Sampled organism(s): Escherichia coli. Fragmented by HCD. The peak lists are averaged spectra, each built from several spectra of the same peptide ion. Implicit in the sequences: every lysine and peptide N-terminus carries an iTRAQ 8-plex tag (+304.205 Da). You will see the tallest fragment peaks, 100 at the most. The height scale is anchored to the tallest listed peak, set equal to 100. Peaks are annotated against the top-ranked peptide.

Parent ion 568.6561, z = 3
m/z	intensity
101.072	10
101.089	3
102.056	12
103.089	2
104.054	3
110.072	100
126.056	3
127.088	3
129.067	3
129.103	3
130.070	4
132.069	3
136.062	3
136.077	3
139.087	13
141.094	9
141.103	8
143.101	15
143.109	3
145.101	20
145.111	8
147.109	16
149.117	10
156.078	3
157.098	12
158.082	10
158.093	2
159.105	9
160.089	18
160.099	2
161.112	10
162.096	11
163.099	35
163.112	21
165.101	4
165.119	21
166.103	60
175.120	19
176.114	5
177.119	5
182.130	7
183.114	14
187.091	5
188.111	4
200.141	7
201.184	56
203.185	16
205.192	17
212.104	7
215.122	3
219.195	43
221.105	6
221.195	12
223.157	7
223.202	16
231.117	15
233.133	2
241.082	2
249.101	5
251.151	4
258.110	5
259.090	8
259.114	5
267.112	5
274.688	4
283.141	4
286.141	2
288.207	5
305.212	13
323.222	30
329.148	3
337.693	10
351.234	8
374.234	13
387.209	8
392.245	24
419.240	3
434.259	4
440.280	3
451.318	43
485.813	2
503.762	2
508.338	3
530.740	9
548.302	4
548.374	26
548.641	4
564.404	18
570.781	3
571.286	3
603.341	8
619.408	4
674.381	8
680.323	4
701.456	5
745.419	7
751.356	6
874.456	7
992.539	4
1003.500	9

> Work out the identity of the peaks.
451.318 -> y1+; 564.404 -> y2+; 701.456 -> y3+; 351.234 -> y3++; 392.245 -> b1+; 603.341 -> b3+; 674.381 -> b4+; 745.419 -> b5+; 874.456 -> b6+; 1003.500 -> b7+; 570.781 -> b8++; 283.141 -> internal PNA; 102.056 -> imm(E); 110.072 -> imm(H); 305.212 -> cleaved tag; 571.286 -> b8++ 13C

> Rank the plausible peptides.
1. SPNAAEEHLK (prob. 0.99)